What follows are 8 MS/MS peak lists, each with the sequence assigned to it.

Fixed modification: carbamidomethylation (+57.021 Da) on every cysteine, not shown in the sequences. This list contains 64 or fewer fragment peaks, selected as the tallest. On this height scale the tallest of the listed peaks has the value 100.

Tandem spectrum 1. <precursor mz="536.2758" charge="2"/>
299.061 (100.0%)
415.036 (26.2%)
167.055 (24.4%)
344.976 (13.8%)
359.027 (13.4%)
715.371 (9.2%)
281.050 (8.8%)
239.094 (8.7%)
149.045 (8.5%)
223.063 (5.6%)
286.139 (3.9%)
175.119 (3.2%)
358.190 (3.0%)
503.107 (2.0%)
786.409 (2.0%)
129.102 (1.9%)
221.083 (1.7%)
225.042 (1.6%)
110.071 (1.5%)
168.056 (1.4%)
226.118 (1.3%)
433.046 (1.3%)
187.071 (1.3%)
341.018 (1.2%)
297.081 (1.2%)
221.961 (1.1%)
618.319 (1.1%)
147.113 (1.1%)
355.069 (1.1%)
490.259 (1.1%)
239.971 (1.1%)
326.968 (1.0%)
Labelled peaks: 175.119 = y1 +R | 490.259 = y4 +VTD | 618.319 = y5 +Q | 715.371 = y6 +P | 358.190 = y6(2+) | 786.409 = y7 +A | 187.071 = b2 +AD | 286.139 = b3 +V
Possible peptides:
* ADVAPQVTDR - 0.90
Cleavages seen: 6 of 9

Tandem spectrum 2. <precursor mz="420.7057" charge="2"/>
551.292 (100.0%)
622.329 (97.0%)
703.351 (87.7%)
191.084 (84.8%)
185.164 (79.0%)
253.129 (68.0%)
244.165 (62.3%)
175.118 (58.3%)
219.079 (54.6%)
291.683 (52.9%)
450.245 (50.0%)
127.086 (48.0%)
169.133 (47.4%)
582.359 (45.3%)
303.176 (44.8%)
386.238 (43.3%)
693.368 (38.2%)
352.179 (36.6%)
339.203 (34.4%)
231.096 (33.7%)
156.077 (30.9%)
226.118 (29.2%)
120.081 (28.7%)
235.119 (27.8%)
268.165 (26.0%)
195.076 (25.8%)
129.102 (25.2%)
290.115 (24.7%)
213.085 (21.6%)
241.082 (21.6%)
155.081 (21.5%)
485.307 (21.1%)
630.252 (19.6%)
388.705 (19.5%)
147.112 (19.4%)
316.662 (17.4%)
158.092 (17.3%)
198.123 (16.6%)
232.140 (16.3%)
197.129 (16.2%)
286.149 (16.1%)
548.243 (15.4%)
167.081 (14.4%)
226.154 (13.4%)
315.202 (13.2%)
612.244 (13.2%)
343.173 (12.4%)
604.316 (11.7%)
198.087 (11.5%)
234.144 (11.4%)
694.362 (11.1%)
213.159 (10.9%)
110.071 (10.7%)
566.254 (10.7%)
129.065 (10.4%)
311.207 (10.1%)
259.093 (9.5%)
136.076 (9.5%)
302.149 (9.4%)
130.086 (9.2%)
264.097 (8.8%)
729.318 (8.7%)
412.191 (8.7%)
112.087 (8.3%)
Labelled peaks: 175.118 = y1 +R | 232.140 = y2 +G | 303.176 = y3 +A | 450.245 = y4 +F | 551.292 = y5 +T | 622.329 = y6 +A | 693.368 = y7 +A | 219.079 = b2 +M(ox)A | 290.115 = b3 +A | 158.092 = y1-NH3 | 286.149 = y3-NH3 | 604.316 = y6-H2O | 155.081 = b2-CH4SO | 226.118 = b3-CH4SO | 191.084 = a2 | 388.705 = p-CH4SO(2+) | 412.191 = p-NH3(2+) | 112.087 = immonium R-NH3 | 120.081 = immonium F
Possible peptides:
* M(ox)AATFAGR - 0.99
Cleavages seen: 7 of 7

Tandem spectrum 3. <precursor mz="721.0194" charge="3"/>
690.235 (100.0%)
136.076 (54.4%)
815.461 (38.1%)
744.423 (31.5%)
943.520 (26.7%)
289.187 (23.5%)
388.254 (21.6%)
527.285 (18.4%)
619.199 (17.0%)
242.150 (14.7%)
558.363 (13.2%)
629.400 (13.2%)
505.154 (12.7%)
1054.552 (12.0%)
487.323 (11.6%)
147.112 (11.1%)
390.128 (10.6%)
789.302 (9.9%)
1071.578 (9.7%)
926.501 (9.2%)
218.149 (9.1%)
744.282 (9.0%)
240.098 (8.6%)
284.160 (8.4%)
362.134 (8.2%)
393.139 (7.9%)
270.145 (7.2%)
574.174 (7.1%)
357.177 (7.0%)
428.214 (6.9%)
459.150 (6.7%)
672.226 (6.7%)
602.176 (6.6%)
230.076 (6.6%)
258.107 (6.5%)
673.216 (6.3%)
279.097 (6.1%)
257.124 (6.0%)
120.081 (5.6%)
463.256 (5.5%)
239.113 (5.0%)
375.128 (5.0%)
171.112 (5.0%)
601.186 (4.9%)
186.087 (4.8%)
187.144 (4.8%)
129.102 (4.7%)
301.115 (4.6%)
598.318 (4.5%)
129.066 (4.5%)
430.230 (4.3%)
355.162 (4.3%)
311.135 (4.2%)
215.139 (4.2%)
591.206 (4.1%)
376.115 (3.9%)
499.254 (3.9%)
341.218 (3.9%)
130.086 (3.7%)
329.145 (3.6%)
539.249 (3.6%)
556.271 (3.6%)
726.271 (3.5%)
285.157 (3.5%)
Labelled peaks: 147.112 = y1 +K | 218.149 = y2 +A | 289.187 = y3 +A | 388.254 = y4 +V | 487.323 = y5 +V | 558.363 = y6 +A | 629.400 = y7 +A | 744.423 = y8 +D | 815.461 = y9 +A | 943.520 = y10 +Q | 1071.578 = y11 +Q | 390.128 = b3 +(pyro)-QDY | 505.154 = b4 +D | 619.199 = b5 +N | 690.235 = b6 +A | 789.302 = b7 +V | 129.102 = y1-H2O | 130.086 = y1-NH3 | 463.256 = y10-H2O(2+) | 1054.552 = y11-NH3 | 527.285 = y11-H2O(2+) | 601.186 = b5-H2O | 602.176 = b5-NH3 | 672.226 = b6-H2O | 362.134 = a3 | 591.206 = a5 | 171.112 = AV internal | 186.087 = NA internal | 187.144 = TL-CO internal | 215.139 = TL internal | 230.076 = DN internal | 242.150 = LQ internal | 257.124 = QQ internal | 258.107 = ADA internal | 279.097 = DY internal | 285.157 = NAV internal | 301.115 = DNA internal | 329.145 = ADAA internal | 341.218 = AAVV internal | 357.177 = DAAV internal | 393.139 = YDN internal | 430.230 = STLQ internal | 136.076 = immonium Y
Possible peptides:
* (pyro)-QDYDNAVSTLQQADAAVVAAK - 0.99
Cleavages seen: 16 of 20

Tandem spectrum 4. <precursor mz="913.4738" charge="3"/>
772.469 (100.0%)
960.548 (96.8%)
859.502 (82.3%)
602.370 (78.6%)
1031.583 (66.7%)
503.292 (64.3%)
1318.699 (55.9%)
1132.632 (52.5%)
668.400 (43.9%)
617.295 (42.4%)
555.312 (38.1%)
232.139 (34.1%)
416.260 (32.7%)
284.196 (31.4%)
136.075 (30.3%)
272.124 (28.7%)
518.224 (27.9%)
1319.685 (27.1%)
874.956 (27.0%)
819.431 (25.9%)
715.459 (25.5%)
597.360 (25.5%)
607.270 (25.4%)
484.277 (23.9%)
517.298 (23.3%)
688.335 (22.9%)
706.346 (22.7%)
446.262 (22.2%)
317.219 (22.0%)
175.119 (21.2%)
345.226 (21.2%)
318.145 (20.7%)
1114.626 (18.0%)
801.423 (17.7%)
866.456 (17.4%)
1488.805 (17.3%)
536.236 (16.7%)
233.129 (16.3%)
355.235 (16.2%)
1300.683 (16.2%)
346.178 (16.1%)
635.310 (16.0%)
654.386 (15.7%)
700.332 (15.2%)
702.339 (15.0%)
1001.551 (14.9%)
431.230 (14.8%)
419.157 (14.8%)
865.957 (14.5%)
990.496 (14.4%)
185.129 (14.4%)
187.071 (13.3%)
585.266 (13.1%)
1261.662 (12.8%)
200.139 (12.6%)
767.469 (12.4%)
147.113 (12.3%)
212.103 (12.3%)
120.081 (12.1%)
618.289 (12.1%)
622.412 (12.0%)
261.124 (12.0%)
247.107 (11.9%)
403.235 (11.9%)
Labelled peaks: 175.119 = y1 +R | 232.139 = y2 +G | 345.226 = y3 +L | 416.260 = y4 +A | 503.292 = y5 +S | 602.370 = y6 +V | 715.459 = y7 +I | 772.469 = y8 +G | 859.502 = y9 +S | 960.548 = y10 +T | 1031.583 = y11 +A | 1132.632 = y12 +T | 1261.662 = y13 +E | 1318.699 = y14 +G | 1488.805 = y16 +GL | 874.956 = y18(2+) +PY | 272.124 = b3 +VGD | 536.236 = b5 +YT | 635.310 = b6 +V | 706.346 = b7 +A | 819.431 = b8 +I | 990.496 = b10 +GN | 1114.626 = y12-H2O | 1300.683 = y14-H2O | 865.957 = y18-H2O(2+) | 866.456 = y18-NH3(2+) | 518.224 = b5-H2O | 617.295 = b6-H2O | 688.335 = b7-H2O | 801.423 = b8-H2O | 185.129 = AI internal | 187.071 = GE internal | 212.103 = NP internal | 233.129 = PY-CO internal | 261.124 = PY internal | 284.196 = VAI internal | 318.145 = PYG internal | 431.230 = PYGL internal | 136.075 = immonium Y
Possible peptides:
* VGDYTVAIGNPYGLGETATSGIVSALGR - 0.99
Cleavages seen: 21 of 27

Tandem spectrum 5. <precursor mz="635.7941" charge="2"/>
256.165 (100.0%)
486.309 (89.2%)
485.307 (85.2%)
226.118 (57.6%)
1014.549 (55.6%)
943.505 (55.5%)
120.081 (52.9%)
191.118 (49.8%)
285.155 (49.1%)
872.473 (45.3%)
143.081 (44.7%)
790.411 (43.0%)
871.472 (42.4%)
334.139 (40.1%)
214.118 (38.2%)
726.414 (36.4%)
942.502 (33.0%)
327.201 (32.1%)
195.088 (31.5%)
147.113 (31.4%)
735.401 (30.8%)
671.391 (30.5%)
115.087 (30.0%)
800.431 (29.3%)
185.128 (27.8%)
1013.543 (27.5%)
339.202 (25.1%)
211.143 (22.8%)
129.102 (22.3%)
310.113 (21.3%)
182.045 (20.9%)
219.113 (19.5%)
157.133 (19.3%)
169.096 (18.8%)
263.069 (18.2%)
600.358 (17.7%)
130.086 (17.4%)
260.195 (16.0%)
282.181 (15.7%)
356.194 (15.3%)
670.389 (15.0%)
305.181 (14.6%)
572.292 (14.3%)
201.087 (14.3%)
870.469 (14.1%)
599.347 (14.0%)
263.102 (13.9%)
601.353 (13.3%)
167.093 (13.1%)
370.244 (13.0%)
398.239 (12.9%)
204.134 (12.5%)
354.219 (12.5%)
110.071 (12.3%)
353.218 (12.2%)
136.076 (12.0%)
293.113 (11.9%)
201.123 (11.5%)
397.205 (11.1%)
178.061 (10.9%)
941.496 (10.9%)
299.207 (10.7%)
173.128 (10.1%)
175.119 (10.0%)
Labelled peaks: 147.113 = y1 +K | 204.134 = y2 +G | 305.181 = y3 +T | 790.411 = y7 | 219.113 = b2 +AF | 334.139 = b3 +D | 129.102 = y1-H2O | 130.086 = y1-NH3 | 726.414 = y7-CH4SO | 191.118 = a2 | 120.081 = immonium F
Possible peptides:
* AFDM(ox)PQM(ox)LTGK - 0.99
Cleavages seen: 6 of 10

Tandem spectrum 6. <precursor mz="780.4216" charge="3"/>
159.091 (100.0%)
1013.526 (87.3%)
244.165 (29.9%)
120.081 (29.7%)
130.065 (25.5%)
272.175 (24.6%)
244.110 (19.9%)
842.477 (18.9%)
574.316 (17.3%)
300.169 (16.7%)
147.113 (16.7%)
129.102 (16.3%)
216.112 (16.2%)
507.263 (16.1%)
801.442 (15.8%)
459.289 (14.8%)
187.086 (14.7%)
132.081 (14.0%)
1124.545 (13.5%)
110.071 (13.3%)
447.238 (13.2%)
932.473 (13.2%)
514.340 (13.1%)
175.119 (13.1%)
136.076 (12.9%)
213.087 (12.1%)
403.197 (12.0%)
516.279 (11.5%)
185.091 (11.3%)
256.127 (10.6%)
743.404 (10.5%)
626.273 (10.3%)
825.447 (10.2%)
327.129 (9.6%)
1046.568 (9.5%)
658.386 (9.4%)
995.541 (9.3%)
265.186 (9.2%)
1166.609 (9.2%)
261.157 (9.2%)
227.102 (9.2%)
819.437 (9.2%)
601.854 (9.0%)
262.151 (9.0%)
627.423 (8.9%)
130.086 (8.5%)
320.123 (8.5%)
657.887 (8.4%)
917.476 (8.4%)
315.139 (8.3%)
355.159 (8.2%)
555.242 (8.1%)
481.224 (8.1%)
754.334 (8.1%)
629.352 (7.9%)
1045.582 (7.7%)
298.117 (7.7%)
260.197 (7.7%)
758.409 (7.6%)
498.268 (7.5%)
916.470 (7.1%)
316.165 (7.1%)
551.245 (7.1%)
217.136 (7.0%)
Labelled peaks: 147.113 = y1 +K | 260.197 = y2 +L | 459.289 = y4 +AQ | 574.316 = y5 +D | 801.442 = y7 +NI | 916.470 = y8 +D | 1013.526 = y9 +P | 507.263 = y9(2+) | 185.091 = b2 +SP | 256.127 = b3 +A | 403.197 = b4 +F | 516.279 = b5 +I | 743.404 = b7 +LN | 842.477 = b8 +V | 129.102 = y1-H2O | 130.086 = y1-NH3 | 1124.545 = y10-NH3 | 498.268 = b5-H2O | 825.447 = b8-NH3 | 995.541 = b10-NH3 | 213.087 = PD internal | 261.157 = FI internal | 316.165 = PAF internal | 327.129 = PDN internal | 555.242 = PDNID internal | 626.273 = PDNIDA internal | 120.081 = immonium F | 159.091 = immonium W
Possible peptides:
* SPAFILNVLGWQPDNIDAQLK - 0.99
Cleavages seen: 13 of 20

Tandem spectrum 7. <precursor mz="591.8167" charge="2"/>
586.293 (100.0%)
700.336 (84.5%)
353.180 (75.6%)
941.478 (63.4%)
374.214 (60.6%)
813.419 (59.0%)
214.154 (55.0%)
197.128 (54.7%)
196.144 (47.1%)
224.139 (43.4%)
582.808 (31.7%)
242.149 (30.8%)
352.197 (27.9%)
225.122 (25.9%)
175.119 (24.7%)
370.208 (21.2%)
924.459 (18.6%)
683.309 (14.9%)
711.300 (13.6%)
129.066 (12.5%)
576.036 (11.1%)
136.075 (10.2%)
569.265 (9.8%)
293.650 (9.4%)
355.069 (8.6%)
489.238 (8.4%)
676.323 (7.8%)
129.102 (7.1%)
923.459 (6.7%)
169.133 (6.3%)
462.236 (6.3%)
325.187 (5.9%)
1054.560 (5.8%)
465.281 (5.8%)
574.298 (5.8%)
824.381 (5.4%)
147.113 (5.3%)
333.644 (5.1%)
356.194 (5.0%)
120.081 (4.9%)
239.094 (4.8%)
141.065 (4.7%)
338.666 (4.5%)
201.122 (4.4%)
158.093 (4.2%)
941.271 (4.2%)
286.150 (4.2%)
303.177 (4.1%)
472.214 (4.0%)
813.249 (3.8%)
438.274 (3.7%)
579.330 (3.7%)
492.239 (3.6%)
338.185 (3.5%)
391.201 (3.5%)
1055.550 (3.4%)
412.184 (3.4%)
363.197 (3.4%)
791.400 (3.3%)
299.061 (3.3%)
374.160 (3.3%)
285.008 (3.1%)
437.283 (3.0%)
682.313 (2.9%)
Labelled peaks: 175.119 = y1 +R | 303.177 = y2 +Q | 374.214 = y3 +A | 489.238 = y4 +D | 586.293 = y5 +P | 293.650 = y5(2+) | 700.336 = y6 +N | 813.419 = y7 +I | 941.478 = y8 +Q | 1054.560 = y9 +L | 242.149 = b2 +QL | 370.208 = b3 +Q | 158.093 = y1-NH3 | 286.150 = y2-NH3 | 472.214 = y4-NH3 | 569.265 = y5-NH3 | 683.309 = y6-NH3 | 923.459 = y8-H2O | 924.459 = y8-NH3 | 462.236 = y8-H2O(2+) | 224.139 = b2-H2O | 225.122 = b2-NH3 | 352.197 = b3-H2O | 353.180 = b3-NH3 | 465.281 = b4-H2O | 579.330 = b5-H2O | 791.400 = b7-H2O | 214.154 = a2 | 582.808 = p-H2O(2+) | 325.187 = INP internal | 356.194 = QIN internal | 412.184 = PDAQ internal
Possible peptides:
* QLQINPDAQR - 0.99
Cleavages seen: 9 of 9

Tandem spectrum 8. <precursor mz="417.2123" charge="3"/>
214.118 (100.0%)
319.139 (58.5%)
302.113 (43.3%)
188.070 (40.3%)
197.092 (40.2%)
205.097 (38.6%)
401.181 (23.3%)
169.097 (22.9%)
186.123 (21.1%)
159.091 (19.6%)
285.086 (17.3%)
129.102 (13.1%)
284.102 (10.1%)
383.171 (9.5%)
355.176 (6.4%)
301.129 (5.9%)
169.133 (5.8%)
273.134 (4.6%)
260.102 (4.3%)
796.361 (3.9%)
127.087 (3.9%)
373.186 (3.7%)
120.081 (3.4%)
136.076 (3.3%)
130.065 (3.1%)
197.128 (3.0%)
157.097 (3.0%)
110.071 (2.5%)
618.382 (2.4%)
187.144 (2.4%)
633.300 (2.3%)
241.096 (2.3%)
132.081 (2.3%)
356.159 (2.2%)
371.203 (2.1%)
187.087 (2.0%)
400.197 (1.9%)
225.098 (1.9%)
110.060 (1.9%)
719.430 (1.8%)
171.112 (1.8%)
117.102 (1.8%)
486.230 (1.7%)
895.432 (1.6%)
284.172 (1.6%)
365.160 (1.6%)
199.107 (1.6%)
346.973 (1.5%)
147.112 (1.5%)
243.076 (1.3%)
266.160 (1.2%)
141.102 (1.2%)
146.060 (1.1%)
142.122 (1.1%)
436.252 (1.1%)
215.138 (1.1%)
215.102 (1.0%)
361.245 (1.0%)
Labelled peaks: 147.112 = y1 +K | 284.172 = y2 +H | 371.203 = y3 +S | 486.230 = y4 +D | 633.300 = y5 +F | 796.361 = y6 +Y | 895.432 = y7 +V | 157.097 = b2 +GV | 266.160 = y2-H2O | 436.252 = b5-H2O | 129.102 = a2 | 110.071 = immonium H | 120.081 = immonium F | 136.076 = immonium Y
Possible peptides:
* GVTPVYFDSHK - 0.90
Cleavages seen: 8 of 10

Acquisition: Enzyme used for proteolysis: trypsin. Data were collected with HCD fragmentation on Q Exactive.